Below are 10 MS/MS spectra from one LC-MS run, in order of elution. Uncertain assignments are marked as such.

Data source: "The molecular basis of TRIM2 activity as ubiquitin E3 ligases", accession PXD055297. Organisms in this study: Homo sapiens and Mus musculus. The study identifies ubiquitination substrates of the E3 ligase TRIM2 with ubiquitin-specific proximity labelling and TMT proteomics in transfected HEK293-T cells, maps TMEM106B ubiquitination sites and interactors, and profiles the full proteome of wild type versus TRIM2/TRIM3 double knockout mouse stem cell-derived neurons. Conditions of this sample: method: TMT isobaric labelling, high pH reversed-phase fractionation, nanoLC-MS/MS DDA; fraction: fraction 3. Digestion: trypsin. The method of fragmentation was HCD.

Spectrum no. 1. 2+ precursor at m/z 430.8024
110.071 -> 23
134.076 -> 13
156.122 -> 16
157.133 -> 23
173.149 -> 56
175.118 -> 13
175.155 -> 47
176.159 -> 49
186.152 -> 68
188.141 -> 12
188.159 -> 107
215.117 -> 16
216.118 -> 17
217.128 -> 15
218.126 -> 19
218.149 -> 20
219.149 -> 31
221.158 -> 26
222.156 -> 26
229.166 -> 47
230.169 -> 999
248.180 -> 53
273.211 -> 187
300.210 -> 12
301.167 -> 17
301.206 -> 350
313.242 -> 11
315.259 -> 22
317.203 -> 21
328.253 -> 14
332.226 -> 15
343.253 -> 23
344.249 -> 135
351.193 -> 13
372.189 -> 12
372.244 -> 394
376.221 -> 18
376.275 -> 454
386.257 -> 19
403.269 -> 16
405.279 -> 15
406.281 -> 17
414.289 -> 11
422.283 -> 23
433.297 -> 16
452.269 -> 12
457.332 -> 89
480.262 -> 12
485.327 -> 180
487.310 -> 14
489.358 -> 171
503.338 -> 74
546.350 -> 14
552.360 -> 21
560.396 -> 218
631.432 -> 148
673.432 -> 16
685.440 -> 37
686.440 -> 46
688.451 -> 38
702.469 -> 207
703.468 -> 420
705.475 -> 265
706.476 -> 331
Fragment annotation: no ion series assigned
First choice: no confident match

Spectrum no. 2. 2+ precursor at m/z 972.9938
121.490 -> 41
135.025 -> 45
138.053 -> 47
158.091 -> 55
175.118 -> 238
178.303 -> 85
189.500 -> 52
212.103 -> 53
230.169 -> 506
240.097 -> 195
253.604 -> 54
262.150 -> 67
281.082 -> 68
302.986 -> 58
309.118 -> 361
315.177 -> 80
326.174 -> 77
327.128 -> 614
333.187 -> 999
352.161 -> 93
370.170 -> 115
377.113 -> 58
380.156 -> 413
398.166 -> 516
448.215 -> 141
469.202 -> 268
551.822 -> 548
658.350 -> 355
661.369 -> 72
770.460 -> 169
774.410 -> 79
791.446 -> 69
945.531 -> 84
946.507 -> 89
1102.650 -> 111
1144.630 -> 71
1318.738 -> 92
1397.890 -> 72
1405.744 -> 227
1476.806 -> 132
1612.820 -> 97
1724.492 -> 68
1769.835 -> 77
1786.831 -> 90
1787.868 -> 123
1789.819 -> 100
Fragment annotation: no ion series assigned
First choice: no reliable match

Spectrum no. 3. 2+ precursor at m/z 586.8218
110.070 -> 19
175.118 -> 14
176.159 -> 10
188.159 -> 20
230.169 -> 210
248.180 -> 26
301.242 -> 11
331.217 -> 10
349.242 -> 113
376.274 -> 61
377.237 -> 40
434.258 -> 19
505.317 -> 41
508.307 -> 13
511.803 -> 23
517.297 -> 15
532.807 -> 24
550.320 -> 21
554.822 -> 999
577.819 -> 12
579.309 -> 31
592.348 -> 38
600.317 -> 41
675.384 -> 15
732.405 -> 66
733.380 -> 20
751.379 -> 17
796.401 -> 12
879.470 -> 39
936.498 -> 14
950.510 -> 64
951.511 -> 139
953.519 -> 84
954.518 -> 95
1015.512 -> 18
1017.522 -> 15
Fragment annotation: no ion series assigned
First choice: no confident match

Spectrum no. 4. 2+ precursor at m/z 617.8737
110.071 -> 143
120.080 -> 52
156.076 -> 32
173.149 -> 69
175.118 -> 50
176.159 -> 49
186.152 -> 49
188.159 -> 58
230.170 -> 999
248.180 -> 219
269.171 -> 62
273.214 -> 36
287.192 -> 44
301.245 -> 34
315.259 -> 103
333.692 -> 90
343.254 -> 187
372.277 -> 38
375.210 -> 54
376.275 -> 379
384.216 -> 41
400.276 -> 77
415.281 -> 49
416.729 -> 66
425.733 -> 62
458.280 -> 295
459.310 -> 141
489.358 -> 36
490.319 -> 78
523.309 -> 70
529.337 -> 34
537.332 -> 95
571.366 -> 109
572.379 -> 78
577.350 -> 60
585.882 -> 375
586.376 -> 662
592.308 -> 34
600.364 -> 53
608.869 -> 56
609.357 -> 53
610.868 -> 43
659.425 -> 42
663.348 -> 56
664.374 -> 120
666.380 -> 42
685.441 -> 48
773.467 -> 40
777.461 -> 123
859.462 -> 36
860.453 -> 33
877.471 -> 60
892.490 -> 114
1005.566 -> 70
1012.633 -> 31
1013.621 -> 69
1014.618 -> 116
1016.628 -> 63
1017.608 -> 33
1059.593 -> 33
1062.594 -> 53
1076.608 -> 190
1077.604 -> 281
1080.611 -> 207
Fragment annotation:
* 230.170 = tag ion
* 376.275 = y1
* 458.280 = b2
* 343.254 = b1
* 777.461 = y5
* 664.374 = y4
* 892.490 = y6
* 571.366 = b3
* 315.259 = a1
* 490.319 = y2
* 577.350 = y3
* 608.869 = precursor-18^2+
* 609.357 = precursor-17^2+
* 859.462 = b6
First choice: [+229.1629]-LDLSSNK[+229.1629] [likely]

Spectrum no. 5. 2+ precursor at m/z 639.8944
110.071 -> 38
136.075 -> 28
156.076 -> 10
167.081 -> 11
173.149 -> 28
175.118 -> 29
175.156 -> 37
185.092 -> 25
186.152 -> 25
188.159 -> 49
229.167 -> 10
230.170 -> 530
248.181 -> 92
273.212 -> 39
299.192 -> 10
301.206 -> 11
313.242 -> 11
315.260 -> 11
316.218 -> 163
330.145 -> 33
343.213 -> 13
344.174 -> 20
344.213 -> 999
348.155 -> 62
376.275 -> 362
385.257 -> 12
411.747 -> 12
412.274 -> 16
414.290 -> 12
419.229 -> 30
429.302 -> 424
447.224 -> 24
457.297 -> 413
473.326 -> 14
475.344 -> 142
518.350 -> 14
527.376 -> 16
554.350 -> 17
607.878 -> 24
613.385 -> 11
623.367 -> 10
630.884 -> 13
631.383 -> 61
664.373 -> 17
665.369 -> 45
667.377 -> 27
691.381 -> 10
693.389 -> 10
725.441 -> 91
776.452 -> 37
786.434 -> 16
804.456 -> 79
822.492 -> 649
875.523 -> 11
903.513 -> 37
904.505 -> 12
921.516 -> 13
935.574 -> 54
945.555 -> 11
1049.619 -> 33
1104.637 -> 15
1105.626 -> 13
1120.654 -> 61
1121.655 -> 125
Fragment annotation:
* 344.213 = b1
* 822.492 = y5
* 230.170 = tag ion
* 429.302 = a2
* 457.297 = b2
* 376.275 = y1
* 316.218 = a1
* 475.344 = y2
* 725.441 = y4
* 348.155 = int. PSY
* 631.383 = precursor-17^2+
* 935.574 = y6
* 903.513 = b6
* 330.145 = int. PSY-18
* 136.075 = Imm-Y
* 185.092 = int. PS
* 447.224 = int. PSYV
* 554.350 = b3
* 786.434 = b5-18
* 630.884 = precursor-18^2+
* 411.747 = y5^2+
* 875.523 = a6
* 167.081 = int. PS-18
* 623.367 = b4-18
First choice: [+229.1629]-NIPSYVK[+229.1629] [possible]

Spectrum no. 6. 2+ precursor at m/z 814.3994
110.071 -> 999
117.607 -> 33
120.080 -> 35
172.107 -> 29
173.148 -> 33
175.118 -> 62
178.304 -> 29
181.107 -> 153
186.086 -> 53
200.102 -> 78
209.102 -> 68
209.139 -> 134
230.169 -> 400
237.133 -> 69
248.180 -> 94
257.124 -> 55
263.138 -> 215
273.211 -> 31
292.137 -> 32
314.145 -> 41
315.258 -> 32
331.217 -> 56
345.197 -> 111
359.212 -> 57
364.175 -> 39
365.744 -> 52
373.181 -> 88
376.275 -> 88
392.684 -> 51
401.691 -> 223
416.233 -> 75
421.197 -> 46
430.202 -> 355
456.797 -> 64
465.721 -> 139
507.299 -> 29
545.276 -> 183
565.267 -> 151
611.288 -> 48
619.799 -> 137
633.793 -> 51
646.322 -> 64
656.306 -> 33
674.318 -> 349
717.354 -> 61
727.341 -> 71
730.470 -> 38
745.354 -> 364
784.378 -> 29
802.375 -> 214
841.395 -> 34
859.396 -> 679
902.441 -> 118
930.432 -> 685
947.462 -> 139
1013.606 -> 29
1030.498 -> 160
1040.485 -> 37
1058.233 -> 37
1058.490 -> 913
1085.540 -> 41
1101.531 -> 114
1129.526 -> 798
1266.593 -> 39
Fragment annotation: no ion series assigned
First choice: unassigned

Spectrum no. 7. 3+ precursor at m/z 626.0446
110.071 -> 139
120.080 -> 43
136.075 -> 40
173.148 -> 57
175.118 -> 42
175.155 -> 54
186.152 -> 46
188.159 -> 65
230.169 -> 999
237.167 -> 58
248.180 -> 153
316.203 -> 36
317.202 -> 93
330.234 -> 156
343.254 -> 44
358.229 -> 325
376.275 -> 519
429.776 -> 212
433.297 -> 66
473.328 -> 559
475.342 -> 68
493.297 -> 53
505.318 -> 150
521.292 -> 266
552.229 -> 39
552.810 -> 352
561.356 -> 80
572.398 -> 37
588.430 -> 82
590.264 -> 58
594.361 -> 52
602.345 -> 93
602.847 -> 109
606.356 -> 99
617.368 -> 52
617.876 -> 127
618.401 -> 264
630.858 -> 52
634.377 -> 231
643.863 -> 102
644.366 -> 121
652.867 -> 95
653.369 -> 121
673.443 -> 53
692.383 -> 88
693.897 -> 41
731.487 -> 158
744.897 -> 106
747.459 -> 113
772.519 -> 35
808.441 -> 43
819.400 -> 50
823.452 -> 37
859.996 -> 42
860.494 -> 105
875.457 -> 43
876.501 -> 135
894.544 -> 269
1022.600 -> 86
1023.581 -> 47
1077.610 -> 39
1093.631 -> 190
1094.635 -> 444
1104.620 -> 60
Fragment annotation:
* 230.169 = tag ion
* 473.328 = y2
* 376.275 = y1
* 552.810 = b6^2+
* 429.776 = b4^2+
* 653.369 = b8^2+ 13C
* 644.366 = b8-18^2+ 13C
* 602.847 = b7^2+ 13C
* 643.863 = b8-18^2+
* 652.867 = b8^2+
* 602.345 = b7^2+
* 1104.620 = b6
* 237.167 = y2^2+
* 673.443 = y4
* 572.398 = y3
* 772.519 = y5
First choice: [+229.1629]-VK[+229.1629]GDMDVTVPK[+229.1629] [likely]

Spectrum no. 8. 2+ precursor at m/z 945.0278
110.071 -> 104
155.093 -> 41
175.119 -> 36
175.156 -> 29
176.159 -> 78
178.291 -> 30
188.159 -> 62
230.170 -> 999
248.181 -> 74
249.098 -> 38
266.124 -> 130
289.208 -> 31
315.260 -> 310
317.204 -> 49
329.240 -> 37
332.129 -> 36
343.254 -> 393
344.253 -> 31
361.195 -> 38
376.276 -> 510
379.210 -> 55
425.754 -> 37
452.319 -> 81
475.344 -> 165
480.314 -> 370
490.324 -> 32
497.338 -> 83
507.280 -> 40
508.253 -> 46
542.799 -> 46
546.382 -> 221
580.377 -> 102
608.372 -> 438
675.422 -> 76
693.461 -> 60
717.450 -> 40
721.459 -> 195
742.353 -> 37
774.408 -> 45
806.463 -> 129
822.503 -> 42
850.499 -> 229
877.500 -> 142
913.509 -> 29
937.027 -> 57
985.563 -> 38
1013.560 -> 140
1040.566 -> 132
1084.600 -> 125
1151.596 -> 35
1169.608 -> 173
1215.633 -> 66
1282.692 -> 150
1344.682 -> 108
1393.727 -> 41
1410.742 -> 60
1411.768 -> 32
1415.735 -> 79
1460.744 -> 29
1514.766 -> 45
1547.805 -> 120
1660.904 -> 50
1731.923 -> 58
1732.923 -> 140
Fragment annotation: no ion series assigned
First choice: unassigned

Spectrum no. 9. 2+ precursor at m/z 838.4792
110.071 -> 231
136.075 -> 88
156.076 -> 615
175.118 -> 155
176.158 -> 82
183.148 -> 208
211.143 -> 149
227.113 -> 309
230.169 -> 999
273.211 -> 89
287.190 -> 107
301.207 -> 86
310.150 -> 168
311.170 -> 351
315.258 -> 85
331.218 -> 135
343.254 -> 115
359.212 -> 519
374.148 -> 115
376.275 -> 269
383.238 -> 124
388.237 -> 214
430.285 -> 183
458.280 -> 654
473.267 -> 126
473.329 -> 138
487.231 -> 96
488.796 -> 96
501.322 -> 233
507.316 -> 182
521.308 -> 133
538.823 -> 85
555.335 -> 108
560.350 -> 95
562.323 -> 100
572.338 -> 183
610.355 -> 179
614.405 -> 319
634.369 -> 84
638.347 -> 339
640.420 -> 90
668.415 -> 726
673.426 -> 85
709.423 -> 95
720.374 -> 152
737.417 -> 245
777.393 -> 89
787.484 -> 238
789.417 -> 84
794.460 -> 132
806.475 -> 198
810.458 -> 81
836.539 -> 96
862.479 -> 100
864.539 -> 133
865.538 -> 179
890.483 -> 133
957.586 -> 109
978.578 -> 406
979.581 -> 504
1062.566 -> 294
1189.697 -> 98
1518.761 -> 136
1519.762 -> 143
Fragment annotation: no ion series assigned
First choice: not identified
A peptide near this m/z would explain some peaks: [+229.1629]-LDFDGLPSGIGK[+229.1629], 2+, precursor 838.99. Ions: y1 376.275, b2 458.280, b4 720.374, b5 777.393, y6 787.484, b6 890.483, y8 957.586

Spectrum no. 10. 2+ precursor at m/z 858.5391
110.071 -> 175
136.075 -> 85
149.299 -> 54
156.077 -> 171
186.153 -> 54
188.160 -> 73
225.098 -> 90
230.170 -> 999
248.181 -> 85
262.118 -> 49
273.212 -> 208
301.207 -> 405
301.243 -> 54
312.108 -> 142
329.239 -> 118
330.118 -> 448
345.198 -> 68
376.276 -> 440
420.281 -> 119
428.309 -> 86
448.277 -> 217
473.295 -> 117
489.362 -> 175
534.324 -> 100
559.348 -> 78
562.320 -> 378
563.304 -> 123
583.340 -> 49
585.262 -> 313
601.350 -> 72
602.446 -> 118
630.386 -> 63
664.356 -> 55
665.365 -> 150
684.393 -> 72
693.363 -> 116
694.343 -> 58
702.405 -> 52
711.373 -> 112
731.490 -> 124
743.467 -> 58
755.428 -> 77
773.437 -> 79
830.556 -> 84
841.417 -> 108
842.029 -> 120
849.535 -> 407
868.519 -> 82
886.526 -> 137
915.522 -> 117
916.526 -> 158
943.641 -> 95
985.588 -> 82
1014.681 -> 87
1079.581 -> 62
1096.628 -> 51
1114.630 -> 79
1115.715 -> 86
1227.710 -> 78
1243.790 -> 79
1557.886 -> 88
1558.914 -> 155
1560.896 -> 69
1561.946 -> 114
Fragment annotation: no ion series assigned
First choice: unknown